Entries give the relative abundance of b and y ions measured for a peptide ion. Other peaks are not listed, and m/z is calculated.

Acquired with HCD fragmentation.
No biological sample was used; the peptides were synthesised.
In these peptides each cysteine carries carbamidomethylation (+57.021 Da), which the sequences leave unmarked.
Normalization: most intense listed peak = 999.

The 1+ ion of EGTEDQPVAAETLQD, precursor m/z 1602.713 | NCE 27
mz[660.247]=262 (b6)
mz[747.352]=158 (y7)
mz[856.368]=363 (b8)
mz[927.405]=392 (b9)
mz[943.473]=999 (y9)
mz[998.443]=453 (b10)
mz[1127.485]=338 (b11)
mz[1228.533]=213 (b12)
mz[1341.617]=155 (b13)

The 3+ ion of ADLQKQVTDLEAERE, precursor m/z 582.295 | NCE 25
mz[148.060]=30 (y1)
mz[187.071]=118 (b2)
mz[252.624]=13 (y4++)
mz[300.155]=95 (b3)
mz[304.162]=86 (y2)
mz[317.146]=23 (y5++)
mz[342.687]=63 (b6++)
mz[373.688]=135 (y6++)
mz[392.222]=74 (b7++)
mz[428.214]=89 (b4)
mz[431.201]=30 (y7++)
mz[433.204]=209 (y3)
mz[442.745]=170 (b8++)
mz[481.725]=66 (y8++)
mz[500.259]=372 (b9++)
mz[504.241]=916 (y4)
mz[531.259]=15 (y9++)
mz[556.309]=58 (b5)
mz[556.801]=116 (b10++)
mz[595.288]=8 (y10++)
mz[621.322]=67 (b11++)
mz[633.284]=999 (y5)
mz[656.841]=12 (b12++)
mz[659.336]=192 (y11++)
mz[684.367]=210 (b6)
mz[723.365]=123 (y12++)
mz[746.368]=283 (y6)
mz[779.907]=178 (y13++)
mz[783.436]=210 (b7)
mz[799.413]=27 (b14++)
mz[837.421]=71 (y14++)
mz[861.395]=383 (y7)
mz[884.484]=65 (b8)
mz[962.443]=189 (y8)
mz[999.511]=315 (b9)
mz[1061.511]=22 (y9)
mz[1112.595]=41 (b10)
mz[1189.570]=18 (y10)
mz[1241.637]=3 (b11)

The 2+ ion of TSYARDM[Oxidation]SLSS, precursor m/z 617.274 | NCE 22
mz[106.050]=54 (y1)
mz[189.087]=242 (b2)
mz[193.082]=861 (y2)
mz[306.166]=54 (y3)
mz[352.150]=52 (b3)
mz[393.198]=46 (y4)
mz[421.179]=27 (b7++)
mz[423.187]=36 (b4)
mz[464.695]=198 (b8++)
mz[521.237]=512 (b9++)
mz[523.235]=232 (y9++)
mz[540.233]=19 (y5)
mz[564.753]=999 (b10++)
mz[566.751]=45 (y10++)
mz[579.289]=62 (b5)
mz[655.260]=17 (y6)
mz[694.315]=34 (b6)
mz[811.361]=72 (y7)
mz[841.351]=95 (b7)
mz[882.399]=137 (y8)
mz[928.383]=196 (b8)
mz[1041.467]=677 (b9)
mz[1045.462]=180 (y9)
mz[1128.499]=35 (b10)
mz[1132.494]=16 (y10)

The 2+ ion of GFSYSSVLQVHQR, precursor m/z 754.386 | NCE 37
mz[175.119]=249 (y1)
mz[205.097]=451 (b2)
mz[292.129]=356 (b3)
mz[303.178]=219 (y2)
mz[390.727]=36 (y6++)
mz[440.236]=376 (y3)
mz[483.778]=17 (y8++)
mz[527.294]=52 (y9++)
mz[539.305]=302 (y4)
mz[667.363]=487 (y5)
mz[780.448]=873 (y6)
mz[879.516]=343 (y7)
mz[966.548]=690 (y8)
mz[1053.580]=999 (y9)
mz[1216.643]=201 (y10)
mz[1303.675]=236 (y11)

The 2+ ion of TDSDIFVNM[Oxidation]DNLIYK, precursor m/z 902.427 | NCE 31
mz[147.113]=154 (y1)
mz[217.082]=469 (b2)
mz[304.114]=139 (b3)
mz[310.176]=464 (y2)
mz[419.141]=999 (b4)
mz[423.260]=188 (y3)
mz[513.750]=19 (y8++)
mz[532.225]=257 (b5)
mz[536.344]=89 (y4)
mz[636.818]=40 (y10++)
mz[650.387]=174 (y5)
mz[679.293]=135 (b6)
mz[765.414]=125 (y6)
mz[778.362]=52 (b7)
mz[912.450]=142 (y7)
mz[1026.492]=714 (y8)
mz[1039.440]=13 (b9)
mz[1125.561]=496 (y9)
mz[1272.629]=580 (y10)
mz[1385.713]=58 (y11)
mz[1500.740]=15 (y12)

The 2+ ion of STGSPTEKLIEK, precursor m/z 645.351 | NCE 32
mz[147.113]=304 (y1)
mz[189.087]=623 (b2)
mz[246.108]=183 (b3)
mz[276.155]=305 (y2)
mz[333.140]=257 (b4)
mz[389.239]=130 (y3)
mz[430.193]=8 (b5)
mz[430.758]=26 (y7++)
mz[451.235]=7 (b9++)
mz[479.284]=891 (y8++)
mz[502.324]=133 (y4)
mz[522.800]=237 (y9++)
mz[531.241]=14 (b6)
mz[551.311]=437 (y10++)
mz[601.835]=231 (y11++)
mz[630.419]=148 (y5)
mz[660.284]=29 (b7)
mz[759.461]=111 (y6)
mz[788.378]=41 (b8)
mz[860.509]=150 (y7)
mz[901.463]=163 (b9)
mz[957.562]=999 (y8)
mz[1014.547]=147 (b10)
mz[1044.594]=90 (y9)
mz[1101.615]=403 (y10)
mz[1143.589]=66 (b11)
mz[1202.663]=7 (y11)